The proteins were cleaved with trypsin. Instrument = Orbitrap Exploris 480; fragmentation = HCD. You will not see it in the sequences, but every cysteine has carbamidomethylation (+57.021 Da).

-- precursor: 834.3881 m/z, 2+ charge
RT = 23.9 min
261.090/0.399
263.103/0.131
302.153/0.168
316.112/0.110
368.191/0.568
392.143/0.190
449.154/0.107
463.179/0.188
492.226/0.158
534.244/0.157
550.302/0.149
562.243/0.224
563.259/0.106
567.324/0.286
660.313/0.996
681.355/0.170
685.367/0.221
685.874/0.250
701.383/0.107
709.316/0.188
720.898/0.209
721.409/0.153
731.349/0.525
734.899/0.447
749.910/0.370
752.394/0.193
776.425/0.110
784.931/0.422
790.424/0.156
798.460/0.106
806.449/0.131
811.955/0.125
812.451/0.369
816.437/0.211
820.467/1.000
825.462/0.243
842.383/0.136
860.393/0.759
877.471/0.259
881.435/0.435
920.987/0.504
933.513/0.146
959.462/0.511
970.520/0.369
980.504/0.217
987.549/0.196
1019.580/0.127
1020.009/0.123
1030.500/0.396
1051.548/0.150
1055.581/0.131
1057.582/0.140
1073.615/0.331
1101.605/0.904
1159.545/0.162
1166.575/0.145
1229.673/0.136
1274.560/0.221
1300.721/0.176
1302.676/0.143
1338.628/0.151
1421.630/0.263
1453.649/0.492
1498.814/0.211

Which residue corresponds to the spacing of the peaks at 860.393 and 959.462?
gap=99.069; residue=valine (V); residue mass=99.068

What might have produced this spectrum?
FVFDEAVEAPAGCAGK - very high, 99%

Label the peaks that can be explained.
492.226 is y5, 563.259 is y6, 660.313 is y7, 731.349 is y8, 860.393 is y9, 959.462 is y10, 1030.500 is y11, 1159.545 is y12, 1274.560 is y13, 1421.630 is y14, 709.316 is b6, 842.383 is y9-H2O, 316.112 is int(DEA), 392.143 is int(FDE), 463.179 is int(FDEA)

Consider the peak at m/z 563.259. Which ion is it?
For m/z 563.259, the assignment is y6: the last 6 residues (AGCAGK), charge 1+.

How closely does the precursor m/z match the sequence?
The m/z calculates to 834.3903, so the error is -2.7 ppm.